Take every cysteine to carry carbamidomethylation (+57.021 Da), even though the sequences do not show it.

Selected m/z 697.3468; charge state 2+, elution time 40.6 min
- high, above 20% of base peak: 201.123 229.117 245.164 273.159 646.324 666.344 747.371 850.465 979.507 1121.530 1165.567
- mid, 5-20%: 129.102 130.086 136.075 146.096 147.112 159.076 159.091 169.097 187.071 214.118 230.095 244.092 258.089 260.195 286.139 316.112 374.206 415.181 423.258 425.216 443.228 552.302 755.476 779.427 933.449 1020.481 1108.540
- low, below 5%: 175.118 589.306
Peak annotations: y1 at 147.112, y2 at 260.195, y3 at 423.258, y4 at 552.302, y5 at 666.344, y6 at 779.427, y7 at 850.465, y8 at 979.507, y9 at 1108.540, y10 at 1165.567, b2 at 229.117, b3 at 286.139, b4 at 415.181, y1-H2O at 129.102, y1-NH3 at 130.086, a2 at 201.123, int(GE-CO) at 159.076, int(GE) at 187.071, int(NE) at 244.092, int(GEE) at 316.112, Imm-Y at 136.075
Candidate: DLGEEALNEYLK (confident, 99%)
Modifications: none
Explained intensity: 57%
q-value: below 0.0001
Order taken from the database: D1-L2

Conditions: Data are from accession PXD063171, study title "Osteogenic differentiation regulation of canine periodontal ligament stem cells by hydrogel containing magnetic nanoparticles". Taxon: Canis lupus lupus. Conditions of this sample: material: periodontal ligament stem cells. The proteins underwent trypsin digestion. Recorded on Q Exactive.